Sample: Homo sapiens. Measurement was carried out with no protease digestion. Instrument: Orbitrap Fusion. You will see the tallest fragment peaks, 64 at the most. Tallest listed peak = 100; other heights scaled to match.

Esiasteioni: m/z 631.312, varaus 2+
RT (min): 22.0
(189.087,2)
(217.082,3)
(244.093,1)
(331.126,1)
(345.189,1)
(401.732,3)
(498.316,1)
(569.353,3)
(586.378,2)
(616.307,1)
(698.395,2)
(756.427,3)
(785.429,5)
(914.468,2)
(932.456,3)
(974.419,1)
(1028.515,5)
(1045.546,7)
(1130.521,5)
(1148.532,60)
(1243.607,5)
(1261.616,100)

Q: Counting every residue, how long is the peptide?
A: A total of 11 residues.

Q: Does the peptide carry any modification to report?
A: Nope.

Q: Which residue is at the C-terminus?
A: L/I, leucine or isoleucine.

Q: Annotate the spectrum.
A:
586.378	y5
401.732	y7++ +SE
1045.546	y9 +NE
217.082	b2 +SE
331.126	b3 +N
974.419	b9
1130.521	b10 +R
498.316	y4-NH3
569.353	y5-NH3
698.395	y6-NH3
785.429	y7-NH3
914.468	y8-NH3
1028.515	y9-NH3
189.087	a2
1261.616	precursor

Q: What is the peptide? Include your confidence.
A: {"SENESEAARRI": "99%"}

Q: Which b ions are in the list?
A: b2, b3, b9 and b10.